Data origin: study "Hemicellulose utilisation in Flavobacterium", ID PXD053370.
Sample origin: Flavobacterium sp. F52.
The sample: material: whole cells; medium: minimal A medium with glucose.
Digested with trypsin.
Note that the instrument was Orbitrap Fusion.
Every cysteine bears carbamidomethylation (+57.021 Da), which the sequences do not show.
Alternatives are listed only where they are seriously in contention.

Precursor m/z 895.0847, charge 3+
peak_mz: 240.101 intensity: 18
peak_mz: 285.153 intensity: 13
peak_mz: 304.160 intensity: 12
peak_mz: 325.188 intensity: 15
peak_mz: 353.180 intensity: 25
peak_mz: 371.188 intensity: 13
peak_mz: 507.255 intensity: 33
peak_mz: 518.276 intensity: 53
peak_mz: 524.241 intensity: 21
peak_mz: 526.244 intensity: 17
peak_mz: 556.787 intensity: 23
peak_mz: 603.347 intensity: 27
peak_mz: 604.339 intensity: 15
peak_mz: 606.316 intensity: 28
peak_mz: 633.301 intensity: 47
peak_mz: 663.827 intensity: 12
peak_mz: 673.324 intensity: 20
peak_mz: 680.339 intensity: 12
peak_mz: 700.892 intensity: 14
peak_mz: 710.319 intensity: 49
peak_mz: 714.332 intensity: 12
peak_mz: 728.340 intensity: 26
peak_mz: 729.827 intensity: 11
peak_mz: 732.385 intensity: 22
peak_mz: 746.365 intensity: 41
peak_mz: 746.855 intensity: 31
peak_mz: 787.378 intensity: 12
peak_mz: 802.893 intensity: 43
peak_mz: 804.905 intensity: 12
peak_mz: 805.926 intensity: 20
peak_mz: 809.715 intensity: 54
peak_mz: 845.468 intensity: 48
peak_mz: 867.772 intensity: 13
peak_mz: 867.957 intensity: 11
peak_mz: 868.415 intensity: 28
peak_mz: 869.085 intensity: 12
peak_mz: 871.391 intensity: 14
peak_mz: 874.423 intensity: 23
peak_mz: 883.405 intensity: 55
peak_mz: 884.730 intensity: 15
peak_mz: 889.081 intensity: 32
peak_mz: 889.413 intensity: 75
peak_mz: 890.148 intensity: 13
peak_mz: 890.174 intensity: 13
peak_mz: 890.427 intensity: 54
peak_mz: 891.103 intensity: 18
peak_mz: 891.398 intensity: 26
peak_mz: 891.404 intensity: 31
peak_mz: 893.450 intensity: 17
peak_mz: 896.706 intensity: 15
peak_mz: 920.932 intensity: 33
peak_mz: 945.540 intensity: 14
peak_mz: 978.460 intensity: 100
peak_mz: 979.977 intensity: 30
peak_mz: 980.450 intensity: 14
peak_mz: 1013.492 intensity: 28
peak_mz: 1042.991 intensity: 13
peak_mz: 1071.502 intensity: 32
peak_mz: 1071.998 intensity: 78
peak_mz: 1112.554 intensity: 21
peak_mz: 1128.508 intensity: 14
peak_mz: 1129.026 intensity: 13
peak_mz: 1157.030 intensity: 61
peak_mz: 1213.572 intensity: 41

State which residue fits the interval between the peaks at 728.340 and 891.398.
Difference 163.058, in line with tyrosine (Y) (residue mass 163.063).

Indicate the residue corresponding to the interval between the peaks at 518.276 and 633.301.
Here the gap is 115.025, a match for aspartate (D) with its residue mass of 115.027.

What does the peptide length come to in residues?
Residues: 22.

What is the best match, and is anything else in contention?
EQLGNWYGMLFHEGQFLDPVM[Oxidation]R
Reliability: confident, 99%
Next best: nothing close

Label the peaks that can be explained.
518.276 is y4; 633.301 is y5; 893.450 is y7; 746.365 is y12++; 802.893 is y13++; 868.415 is y14++; 978.460 is y16++; 1071.502 is y17++; 1128.508 is y18++; 1157.030 is y19++; 1213.572 is y20++; 371.188 is b3; 728.340 is b6; 891.398 is b7; 663.827 is y11-H2O++; 240.101 is b2-H2O; 353.180 is b3-H2O; 524.241 is b5-H2O; 710.319 is b6-H2O; 729.827 is b12-H2O++; 889.081 is parent-H2O+++; 889.413 is parent-NH3+++; 285.153 is int. LGN; 1071.998 is y17++ iso1

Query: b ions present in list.
b3, b6 and b7.

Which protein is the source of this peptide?
argininosuccinate synthase (NU08_2006, A0A444W0F2, Flavobacterium anhuiense), residues 296 to 317 (not unique: other genes encoding it, 1).

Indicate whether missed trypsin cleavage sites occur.
No site was missed.

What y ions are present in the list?
y4, y5, y7, y12, y13, y14, y16, y17, y18, y19 and y20.